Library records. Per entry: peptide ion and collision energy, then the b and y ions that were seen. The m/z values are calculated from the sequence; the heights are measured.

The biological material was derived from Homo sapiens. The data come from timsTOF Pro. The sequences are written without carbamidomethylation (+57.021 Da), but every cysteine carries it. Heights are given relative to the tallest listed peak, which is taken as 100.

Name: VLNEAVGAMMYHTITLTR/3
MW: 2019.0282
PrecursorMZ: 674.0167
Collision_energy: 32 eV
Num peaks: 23
276.167 34 y2
327.203 33 b3
456.245 30 b4
490.298 36 y4
502.780 30 y8^2
527.282 30 b5
568.300 44 y9^2
603.382 30 y5
633.820 55 y10^2
669.339 30 y11^2
683.372 27 b7
697.850 45 y12^2
704.430 61 y6
747.384 36 y13^2
782.902 100 y14^2
841.489 31 y7
847.424 20 y15^2
904.445 82 y16^2
960.987 20 y17^2
1004.552 29 y8
1135.593 18 y9
1394.692 34 y12
1493.760 19 y13

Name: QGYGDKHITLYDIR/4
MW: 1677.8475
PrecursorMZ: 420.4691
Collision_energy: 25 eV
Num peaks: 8
288.203 100 y2
403.230 75 y3
566.293 72 y4
679.377 64 y5
780.425 67 y6
786.353 83 b7
893.509 62 y7
1030.568 10 y8

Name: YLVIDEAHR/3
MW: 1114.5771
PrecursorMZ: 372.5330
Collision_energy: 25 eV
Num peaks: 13
277.155 4 b2
312.178 16 y2
314.146 5 y5^2
370.688 8 y6^2
376.223 2 b3
383.215 34 y3
420.222 6 y7^2
476.764 9 y8^2
489.307 5 b4
512.258 49 y4
627.284 100 y5
740.369 49 y6
839.437 11 y7

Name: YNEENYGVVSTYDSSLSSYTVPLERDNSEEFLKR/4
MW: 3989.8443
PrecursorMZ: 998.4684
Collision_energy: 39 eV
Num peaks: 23
278.114 100 b2
407.156 55 b3
536.199 40 b4
650.242 90 b5
692.409 32 y5
711.852 67 y11^2
813.305 27 b6
816.921 62 y13^2
866.455 55 y14^2
870.326 16 b7
916.979 74 y15^2
969.395 43 b8
998.510 85 y16^2
1022.527 20 y8
1042.026 73 y17^2
1068.463 30 b9
1085.542 76 y18^2
1142.084 57 y19^2
1155.495 35 b10
1185.600 43 y20^2
1229.116 55 y21^2
1286.630 38 y22^2
1561.270 51 y27^2

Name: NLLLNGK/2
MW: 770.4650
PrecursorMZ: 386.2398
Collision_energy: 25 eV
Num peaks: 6
228.134 43 b2
318.177 96 y3
341.218 46 b3
431.261 85 y4
544.345 100 y5
657.429 35 y6